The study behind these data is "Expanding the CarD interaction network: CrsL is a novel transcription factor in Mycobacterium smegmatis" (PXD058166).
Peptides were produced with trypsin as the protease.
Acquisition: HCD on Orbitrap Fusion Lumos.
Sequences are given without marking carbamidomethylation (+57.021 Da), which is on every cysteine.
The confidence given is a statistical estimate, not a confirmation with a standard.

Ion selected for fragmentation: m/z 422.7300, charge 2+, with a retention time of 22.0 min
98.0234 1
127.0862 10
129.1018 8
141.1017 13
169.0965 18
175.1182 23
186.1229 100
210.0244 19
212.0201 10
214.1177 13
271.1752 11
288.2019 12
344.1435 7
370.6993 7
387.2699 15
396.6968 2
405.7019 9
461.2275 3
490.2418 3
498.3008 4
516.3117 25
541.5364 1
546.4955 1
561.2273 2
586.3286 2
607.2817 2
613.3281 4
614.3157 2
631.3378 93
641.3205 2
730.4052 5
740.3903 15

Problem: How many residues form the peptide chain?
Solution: 7 residues long.

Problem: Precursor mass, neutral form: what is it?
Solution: 843.445 Da, which is the difference m/z − 1.00728 multiplied by 2.

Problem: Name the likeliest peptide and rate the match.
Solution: NVDEVLR (99%)

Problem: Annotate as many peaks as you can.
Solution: 175.1182 (y1+); 288.2019 (y2+); 387.2699 (y3+); 516.3117 (y4+); 631.3378 (y5+); 730.4052 (y6+); 214.1177 (b2+); 271.1752 (y2-NH3+); 498.3008 (y4-H2O+); 613.3281 (y5-H2O+); 614.3157 (y5-NH3+); 186.1229 (a2+); 344.1435 (internal-VDE)

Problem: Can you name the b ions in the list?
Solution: b2.